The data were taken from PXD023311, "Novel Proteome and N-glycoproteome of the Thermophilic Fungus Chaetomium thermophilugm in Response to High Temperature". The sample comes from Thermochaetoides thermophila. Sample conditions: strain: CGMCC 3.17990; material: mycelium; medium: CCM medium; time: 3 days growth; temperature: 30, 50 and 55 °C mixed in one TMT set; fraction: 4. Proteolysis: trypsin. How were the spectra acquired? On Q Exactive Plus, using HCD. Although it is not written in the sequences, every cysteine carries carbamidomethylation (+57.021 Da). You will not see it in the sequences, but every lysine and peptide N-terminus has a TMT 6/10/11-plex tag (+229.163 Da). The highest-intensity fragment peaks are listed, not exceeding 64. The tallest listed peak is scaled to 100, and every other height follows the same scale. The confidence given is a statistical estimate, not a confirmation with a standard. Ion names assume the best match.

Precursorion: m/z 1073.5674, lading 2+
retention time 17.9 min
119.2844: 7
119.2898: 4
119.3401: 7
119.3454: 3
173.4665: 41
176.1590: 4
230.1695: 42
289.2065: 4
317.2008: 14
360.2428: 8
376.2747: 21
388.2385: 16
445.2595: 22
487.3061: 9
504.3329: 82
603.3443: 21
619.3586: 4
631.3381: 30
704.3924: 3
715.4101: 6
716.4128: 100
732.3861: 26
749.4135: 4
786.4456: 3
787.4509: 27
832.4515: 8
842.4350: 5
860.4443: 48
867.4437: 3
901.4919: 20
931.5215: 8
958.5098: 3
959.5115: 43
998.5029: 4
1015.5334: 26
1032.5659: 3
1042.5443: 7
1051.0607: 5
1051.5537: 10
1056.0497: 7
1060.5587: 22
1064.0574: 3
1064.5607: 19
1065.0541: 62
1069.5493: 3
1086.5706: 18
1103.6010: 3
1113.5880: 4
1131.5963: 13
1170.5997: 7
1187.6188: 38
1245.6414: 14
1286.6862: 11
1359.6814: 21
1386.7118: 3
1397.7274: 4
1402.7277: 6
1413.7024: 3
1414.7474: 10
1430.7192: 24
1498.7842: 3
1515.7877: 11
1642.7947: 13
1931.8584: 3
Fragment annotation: y(4)+ at 716.4128, y(2)+ at 504.3329, prec-NH3++ at 1065.0541, b(6)+ at 860.4443, b(7)+ at 959.5115, intact tag at 230.1695, y(9)+ at 1187.6188, b(4)+ at 631.3381, y(5)+ at 787.4509, y(7)+ at 1015.5334, b(5)+ at 732.3861, b(12)+ at 1430.7192, b(8)+ at 1060.5587, b(3)+ at 445.2595, b(11)+ at 1359.6814, y(1)+ at 376.2747, a(4)+ at 603.3443, y(6)+ at 901.4919, prec-H2O++ at 1064.5607, y(8)+ at 1086.5706, b(2)+ at 388.2385, b(10)+ at 1245.6414, b(1)+ at 317.2008, b(9)+ at 1131.5963, b(14)+ at 1642.7947, y(10)+ at 1286.6862, y(12)+ at 1515.7877, y(11)+ at 1414.7474, y(2)-NH3+ at 487.3061, a(7)+ at 931.5215, a(6)+ at 832.4515, a(2)+ at 360.2428, b(8)-H2O+ at 1042.5443, y(9)-NH3+ at 1170.5997, a(12)+ at 1402.7277, b(6)-H2O+ at 842.4350, y(7)-NH3+ at 998.5029, y(11)-NH3+ at 1397.7274, y(3)+ at 619.3586, b(9)-H2O+ at 1113.5880, a(1)+ at 289.2065, a(5)+ at 704.3924, a(9)+ at 1103.6010, b(12)-NH3+ at 1413.7024, y(8)-NH3+ at 1069.5493, a(8)+ at 1032.5659
Putative peptide: SAGWTQVTANNAPDQK
Estimated probability: 0.99
Alternative assignments: none
PTMs: only the fixed ones
Chemical formula: C87[13C]8H150N24[15N]2O30
Mass error: -0.8 ppm
Matched intensity: 88%
Bond coverage: 15 of 15
Source protein: Cellobiose dehydrogenase-like protein (CTHT_0022390, G0S434)
Location: 407-422
Taxon: Chaetomium thermophilum
Observed mass: 2145.120 Da
Order not fixed by the main ion series: none